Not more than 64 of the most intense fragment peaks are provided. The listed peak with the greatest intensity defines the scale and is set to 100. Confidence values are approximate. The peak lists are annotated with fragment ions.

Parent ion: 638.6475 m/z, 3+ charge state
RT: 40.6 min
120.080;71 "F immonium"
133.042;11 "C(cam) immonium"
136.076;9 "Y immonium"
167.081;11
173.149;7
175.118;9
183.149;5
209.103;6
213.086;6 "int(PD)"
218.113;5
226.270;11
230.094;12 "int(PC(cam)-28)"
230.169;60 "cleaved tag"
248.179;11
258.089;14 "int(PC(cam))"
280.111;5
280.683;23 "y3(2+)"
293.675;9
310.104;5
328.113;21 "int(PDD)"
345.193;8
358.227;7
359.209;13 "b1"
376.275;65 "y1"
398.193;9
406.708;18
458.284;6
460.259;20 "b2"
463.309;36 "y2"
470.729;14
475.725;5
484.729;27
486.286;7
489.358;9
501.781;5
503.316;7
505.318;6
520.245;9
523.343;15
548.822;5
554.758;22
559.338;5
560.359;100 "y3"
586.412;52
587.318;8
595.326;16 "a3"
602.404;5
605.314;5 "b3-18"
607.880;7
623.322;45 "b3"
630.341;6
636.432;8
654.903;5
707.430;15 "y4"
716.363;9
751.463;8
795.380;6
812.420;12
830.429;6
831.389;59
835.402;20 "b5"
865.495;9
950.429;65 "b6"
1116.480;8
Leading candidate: (tmt)-ETYPDDPC(cam)FPSK(tmt)
Certainty: 0.99
Bonds covered: 9 of 11 | Taxon: Homo sapiens | Observed mass: 1912.921 Da

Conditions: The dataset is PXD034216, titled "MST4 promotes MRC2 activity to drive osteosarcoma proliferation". The origin of the sample is Homo sapiens. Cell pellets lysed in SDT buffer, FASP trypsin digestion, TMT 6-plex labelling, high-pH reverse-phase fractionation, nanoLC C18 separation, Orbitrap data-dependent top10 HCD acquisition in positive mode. Experimental condition: strain: SaOS-2; material: osteosarcoma cells; tmt mix: MST4 overexpression and empty vector control, three replicates each. The sample was digested using trypsin. Data were collected with HCD fragmentation on Orbitrap Fusion.